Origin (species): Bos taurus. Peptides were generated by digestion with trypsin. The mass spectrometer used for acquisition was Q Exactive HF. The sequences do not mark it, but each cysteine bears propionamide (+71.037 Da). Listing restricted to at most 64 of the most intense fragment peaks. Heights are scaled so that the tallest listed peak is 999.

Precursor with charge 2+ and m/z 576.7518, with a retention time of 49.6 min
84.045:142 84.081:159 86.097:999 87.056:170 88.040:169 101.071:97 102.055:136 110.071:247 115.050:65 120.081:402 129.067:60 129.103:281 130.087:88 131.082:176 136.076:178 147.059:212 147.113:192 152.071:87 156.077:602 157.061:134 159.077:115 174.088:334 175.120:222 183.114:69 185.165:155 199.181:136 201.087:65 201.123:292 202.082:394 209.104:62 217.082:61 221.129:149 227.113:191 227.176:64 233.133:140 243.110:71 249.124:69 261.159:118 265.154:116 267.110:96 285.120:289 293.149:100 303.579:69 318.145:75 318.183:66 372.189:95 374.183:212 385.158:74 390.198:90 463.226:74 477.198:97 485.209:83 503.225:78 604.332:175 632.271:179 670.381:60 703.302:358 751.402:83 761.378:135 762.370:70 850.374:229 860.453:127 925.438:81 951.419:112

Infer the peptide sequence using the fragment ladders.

The precursor m/z of 576.7518 at charge 2+ translates to a neutral mass of 1151.489 Da.

y ions read from the C-terminal end; the starting point is water plus a proton (19.018):
y1 156.077: +137.059 = H
y2 227.113: +71.036 = A
y3 374.183: +147.070 = F
y4 503.225: +129.042 = E
y5 632.271: +129.046 = E
y6 703.302: +71.031 = A
y7 850.374: +147.072 = F
y8 951.419: +101.045 = T
From the final y ion to the full peptide (MH+): 201.08 = a gap, perhaps N + S

Result: [201.08]TFAEEFAH, incomplete where a mass is shown.

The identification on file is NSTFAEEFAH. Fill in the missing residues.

NS weighs 201.075, for the gap of 201.08.
The peptide's calculated mass is 1151.488 Da.

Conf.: secure, 99%
Interpreted peaks:
m/z 156.077: y1
m/z 120.081: Imm-F
m/z 202.082: b2
m/z 703.302: y6
m/z 174.088: a2
m/z 285.120: b3-18
m/z 110.071: Imm-H
m/z 850.374: y7
m/z 374.183: y3
m/z 227.113: y2
m/z 632.271: y5
m/z 87.056: a1
m/z 84.045: Imm-E-18
m/z 102.055: Imm-E
m/z 951.419: y8
m/z 477.198: int. FAEE
m/z 503.225: y4
m/z 209.104: y2-18